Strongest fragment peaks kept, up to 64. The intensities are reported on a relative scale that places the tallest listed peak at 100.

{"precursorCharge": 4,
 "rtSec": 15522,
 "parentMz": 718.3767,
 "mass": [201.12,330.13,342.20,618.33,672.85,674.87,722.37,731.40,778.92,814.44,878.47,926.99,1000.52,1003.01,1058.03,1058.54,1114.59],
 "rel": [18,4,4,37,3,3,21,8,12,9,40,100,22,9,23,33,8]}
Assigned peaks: 201.12 (b2), 330.13 (internal EEA), 342.20 (internal LLD), 618.33 (y16(3+)), 672.85 (y10(2+)), 722.37 (y11(2+)), 778.92 (y12(2+)), 814.44 (y13(2+)), 878.47 (y15(2+)), 926.99 (y16(2+)), 1000.52 (y17(2+)), 1058.03 (y18(2+)), 1058.54 (y18(2+)+i), 1114.59 (y19(2+))
Suggested sequence: SLEEALLDFPGAAIVISHDRWFLDR
Match confidence: fairly confident
Modifications: none
Theoretical neutral mass: 2869.4763 Da
Precursor mass error: +0.5 ppm
Species: Pseudomonas putida
Stretches of unproven order: S1-L2, E3-L6, G11-A12, I16-R25

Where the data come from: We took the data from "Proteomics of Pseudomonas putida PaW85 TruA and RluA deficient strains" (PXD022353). Sample origin: Pseudomonas putida KT2440. Sample conditions: strain: PaW85 (KT2440 isogenic); material: whole cells; genotype: rluA deletion; medium: M9 glucose + casamino acids; time: mid-log phase. Enzyme used for proteolysis: trypsin. Acquisition was done on LTQ Orbitrap XL.